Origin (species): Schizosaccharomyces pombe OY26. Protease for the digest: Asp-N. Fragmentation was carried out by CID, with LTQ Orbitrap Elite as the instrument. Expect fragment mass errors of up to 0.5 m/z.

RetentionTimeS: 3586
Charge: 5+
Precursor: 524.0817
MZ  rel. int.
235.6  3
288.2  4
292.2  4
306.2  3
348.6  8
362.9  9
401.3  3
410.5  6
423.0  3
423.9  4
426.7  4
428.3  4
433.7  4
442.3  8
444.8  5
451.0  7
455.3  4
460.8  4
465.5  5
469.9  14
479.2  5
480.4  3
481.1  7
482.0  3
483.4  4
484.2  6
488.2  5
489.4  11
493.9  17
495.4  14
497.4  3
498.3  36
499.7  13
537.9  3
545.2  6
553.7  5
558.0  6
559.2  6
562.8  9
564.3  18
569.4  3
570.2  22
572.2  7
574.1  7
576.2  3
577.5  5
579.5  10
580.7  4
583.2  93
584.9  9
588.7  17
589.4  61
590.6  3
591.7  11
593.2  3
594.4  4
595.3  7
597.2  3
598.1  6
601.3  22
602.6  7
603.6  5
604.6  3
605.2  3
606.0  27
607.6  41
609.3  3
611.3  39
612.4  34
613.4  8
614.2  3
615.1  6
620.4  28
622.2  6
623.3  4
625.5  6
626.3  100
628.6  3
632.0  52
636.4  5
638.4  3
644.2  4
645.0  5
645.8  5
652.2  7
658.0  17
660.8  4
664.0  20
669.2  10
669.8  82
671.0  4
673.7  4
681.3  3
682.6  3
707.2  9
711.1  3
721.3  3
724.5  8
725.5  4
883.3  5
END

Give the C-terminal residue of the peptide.
The residue is glycine (G).

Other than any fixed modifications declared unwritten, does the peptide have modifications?
None to report.

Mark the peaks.
288.2 -> b2, 362.9 -> b6++, 442.3 -> y4, 498.3 -> b4, 570.2 -> y14+++, 589.4 -> y15+++, 605.2 -> y5, 611.3 -> b5, 632.0 -> y16+++, 669.8 -> y17+++, 707.2 -> y18+++, 724.5 -> b6, 725.5 -> b6 iso1

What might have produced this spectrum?
MRPIILQGHERPLTQIKYNHDG (prob. 99%)

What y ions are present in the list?
y4, y5, y14, y15, y16, y17 and y18.